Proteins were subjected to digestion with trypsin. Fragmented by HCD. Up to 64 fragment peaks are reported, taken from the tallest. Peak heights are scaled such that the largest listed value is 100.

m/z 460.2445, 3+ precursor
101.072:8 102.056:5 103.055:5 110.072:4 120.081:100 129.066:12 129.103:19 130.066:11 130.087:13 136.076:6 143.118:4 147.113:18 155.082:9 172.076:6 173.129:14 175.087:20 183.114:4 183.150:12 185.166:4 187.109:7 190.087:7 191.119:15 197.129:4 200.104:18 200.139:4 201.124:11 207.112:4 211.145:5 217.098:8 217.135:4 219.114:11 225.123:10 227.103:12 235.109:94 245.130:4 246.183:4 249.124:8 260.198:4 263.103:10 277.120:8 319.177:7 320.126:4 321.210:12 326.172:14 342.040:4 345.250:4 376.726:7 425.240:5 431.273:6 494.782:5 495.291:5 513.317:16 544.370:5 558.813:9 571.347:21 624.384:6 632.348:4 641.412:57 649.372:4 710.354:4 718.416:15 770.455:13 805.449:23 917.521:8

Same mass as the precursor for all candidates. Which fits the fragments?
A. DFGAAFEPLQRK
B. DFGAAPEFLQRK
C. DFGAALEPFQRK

A (DFGAAFEPLQRK). Tally of matched b and y ions: 11 for A, 8 for B and 8 for C.

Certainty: secure
Labelled peaks:
y1: 147.113
y3: 431.273
y5: 641.412
y5(2+): 321.210
y6: 770.455
y7: 917.521
y8(2+): 494.782
y10(2+): 558.813
y11(2+): 632.348
b2: 263.103
b3: 320.126
y1-H2O: 129.103
y1-NH3: 130.087
y5-NH3: 624.384
y6-H2O(2+): 376.726
a2: 235.109
GA internal: 129.066
PL-CO internal: 183.150
AF-CO internal: 191.119
GAA internal: 200.104
PL internal: 211.145
AF internal: 219.114
EP internal: 227.103
FE-CO internal: 249.124
FE internal: 277.120
Q immonium: 101.072
E immonium: 102.056
F immonium: 120.081